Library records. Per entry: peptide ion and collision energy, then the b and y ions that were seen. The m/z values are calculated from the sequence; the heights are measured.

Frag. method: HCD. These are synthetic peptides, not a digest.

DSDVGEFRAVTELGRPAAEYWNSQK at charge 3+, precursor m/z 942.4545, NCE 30
147.11(33) (y1+)
275.17(17) (y2+)
318.09(17) (b3+)
362.20(33) (y3+)
476.25(17) (y4+)
760.39(33) (y13++)
816.90(67) (b15++)
825.39(17) (y6+)
936.47(83) (b18++)
1000.99(67) (b19++)
1082.52(100) (b20++)
1175.56(50) (b21++)
1232.58(50) (b22++)
1276.10(33) (b23++)
1340.13(17) (b24++)

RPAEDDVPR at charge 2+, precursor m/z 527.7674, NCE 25
175.12(7) (y1+)
254.16(8) (b2+)
272.17(8) (y2+)
371.24(100) (y3+)
449.72(3) (y8++)
454.24(2) (b4+)
486.27(30) (y4+)
569.27(32) (b5+)
601.29(4) (y5+)
684.29(95) (b6+)
783.36(16) (b7+)
801.37(10) (y7+)
880.42(2) (b8+)
898.43(22) (y8+)

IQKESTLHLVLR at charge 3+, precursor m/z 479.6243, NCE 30
175.12(23) (y1+)
242.15(28) (b2+)
288.20(9) (y2+)
319.21(25) (y5++)
375.75(3) (y6++)
387.27(20) (y3+)
426.28(3) (y7++)
469.26(5) (b8++)
469.79(16) (y8++)
499.29(2) (b4+)
500.36(38) (y4+)
525.80(8) (b9++)
534.31(25) (y9++)
598.36(100) (y10++)
637.41(23) (y5+)
662.39(9) (y11++)
750.50(6) (y6+)
851.55(5) (y7+)
938.58(12) (y8+)
1067.62(9) (y9+)

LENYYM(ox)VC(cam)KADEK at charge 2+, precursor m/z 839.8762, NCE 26
147.11(15) (y1+)
243.13(23) (b2+)
276.16(69) (y2+)
357.18(46) (b3+)
391.18(15) (y3+)
462.22(15) (y4+)
520.24(15) (b4+)
661.79(23) (y10++)
718.81(100) (y11++)
750.35(31) (y6+)
783.33(23) (y12++)
849.41(23) (y7+)
996.45(31) (y8+)
1159.51(54) (y9+)
1322.58(15) (y10+)
1403.60(31) (b11+)

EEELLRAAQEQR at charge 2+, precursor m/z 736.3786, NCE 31
175.12(32) (y1+)
259.09(11) (b2+)
303.18(100) (y2+)
388.14(18) (b3+)
421.22(1) (b7++)
429.73(4) (y7++)
432.22(5) (y3+)
486.27(5) (y8++)
501.22(8) (b4+)
542.81(38) (y9++)
560.28(8) (y4+)
607.34(67) (y10++)
614.30(4) (b5+)
631.32(16) (y5+)
671.86(50) (y11++)
702.35(32) (y6+)
770.40(10) (b6+)
841.44(25) (b7+)
912.48(7) (b8+)
1040.54(11) (b9+)
1169.58(48) (b10+)
1297.64(12) (b11+)

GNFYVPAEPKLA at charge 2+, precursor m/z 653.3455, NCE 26
172.07(8) (b2+)
319.14(20) (b3+)
363.21(4) (y7++)
412.75(1) (y8++)
428.29(21) (y4+)
482.20(13) (b4+)
557.33(3) (y5+)
581.27(11) (b5+)
628.37(2) (y6+)
725.42(100) (y7+)
824.49(19) (y8+)
878.40(2) (b8+)
987.55(12) (y9+)
1134.62(2) (y10+)

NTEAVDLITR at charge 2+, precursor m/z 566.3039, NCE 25
175.12(4) (y1+)
216.10(82) (b2+)
276.17(13) (y2+)
345.14(18) (b3+)
358.72(2) (y6++)
389.25(15) (y3+)
416.18(25) (b4+)
458.76(2) (y8++)
502.33(18) (y4+)
509.28(9) (y9++)
515.25(6) (b5+)
617.36(71) (y5+)
630.27(2) (b6+)
716.43(62) (y6+)
743.36(1) (b7+)
787.47(100) (y7+)
916.51(97) (y8+)
1017.56(2) (y9+)

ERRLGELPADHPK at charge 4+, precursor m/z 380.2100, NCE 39
147.11(8) (y1+)
191.12(2) (y3++)
221.63(4) (b3++)
244.17(23) (y2+)
306.68(20) (b5++)
332.67(2) (y6++)
371.20(100) (b6++)
381.22(4) (y3+)
427.75(12) (b7++)
476.27(3) (b8++)
496.25(3) (y4+)
511.79(2) (b9++)
567.29(5) (y5+)
569.30(6) (b10++)
612.36(1) (b5+)
664.34(2) (y6+)
741.40(2) (b6+)

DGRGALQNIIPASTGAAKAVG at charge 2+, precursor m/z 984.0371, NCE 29
329.16(1) (b3+)
374.24(12) (y4+)
445.28(5) (y5+)
457.22(2) (b5+)
519.79(3) (b10++)
570.30(3) (b6+)
573.34(3) (y7+)
674.38(2) (y8+)
698.36(4) (b7+)
726.38(3) (b15++)
761.42(2) (y9+)
761.90(5) (b16++)
797.42(4) (b17++)
812.40(5) (b8+)
861.47(3) (b18++)
896.99(76) (b19++)
925.48(19) (b9+)
926.52(12) (y20++)
929.51(32) (y11+)
946.52(34) (b20++)
1038.57(100) (b10+)
1042.59(5) (y12+)
1206.66(7) (b12+)
1293.69(5) (b13+)
1394.74(5) (b14+)
1451.76(3) (b15+)
1522.80(8) (b16+)
1593.83(14) (b17+)

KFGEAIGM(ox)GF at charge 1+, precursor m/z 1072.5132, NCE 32
166.09(3) (y1+)
223.11(3) (y2+)
276.17(8) (b2+)
333.19(6) (b3+)
370.14(13) (y3+)
427.16(12) (y4+)
462.23(22) (b4+)
533.27(70) (b5+)
540.25(14) (y5+)
611.29(6) (y6+)
646.36(100) (b6+)
703.38(30) (b7+)
797.35(4) (y8+)
850.41(13) (b8+)
907.43(8) (b9+)
944.42(4) (y9+)

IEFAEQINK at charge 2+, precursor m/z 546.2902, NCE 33
147.11(6) (y1+)
243.13(71) (b2+)
261.16(17) (y2+)
374.24(12) (y3+)
390.20(6) (b3+)
425.23(5) (y7++)
461.24(2) (b4+)
502.30(11) (y4+)
590.28(2) (b5+)
631.34(20) (y5+)
702.38(33) (y6+)
718.34(3) (b6+)
831.42(3) (b7+)
849.45(100) (y7+)
978.49(29) (y8+)

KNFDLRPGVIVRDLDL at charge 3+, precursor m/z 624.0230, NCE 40
132.10(9) (y1+)
243.15(6) (b2+)
247.13(8) (y2+)
390.21(3) (b3+)
505.24(4) (b4+)
548.82(5) (y10++)
570.83(2) (b10++)
620.36(2) (b11++)
626.87(57) (y11++)
631.34(4) (y5+)
683.41(100) (y12++)
730.41(10) (y6+)
740.93(12) (y13++)
814.46(21) (y14++)
843.49(10) (y7+)
871.48(51) (b7+)
942.56(2) (y8+)
999.58(5) (y9+)
1096.64(36) (y10+)

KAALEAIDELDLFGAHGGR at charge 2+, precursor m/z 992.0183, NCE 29
175.12(27) (y1+)
200.14(7) (b2+)
232.14(12) (y2+)
271.18(30) (b3+)
289.16(36) (y3+)
384.26(50) (b4+)
426.22(43) (y4+)
471.25(7) (b9++)
497.26(19) (y5+)
513.30(50) (b5+)
554.28(67) (y6+)
584.34(69) (b6+)
697.42(64) (b7+)
701.35(51) (y7+)
735.87(5) (y14++)
800.39(6) (y15++)
812.45(42) (b8+)
814.43(93) (y8+)
856.93(14) (y16++)
892.45(22) (y17++)
927.97(15) (y18++)
929.46(52) (y9+)
941.49(25) (b9+)
1042.54(42) (y10+)
1054.58(16) (b10+)
1169.60(25) (b11+)
1171.59(62) (y11+)
1282.69(7) (b12+)
1286.61(100) (y12+)
1399.70(38) (y13+)
1470.73(32) (y14+)
1599.78(7) (y15+)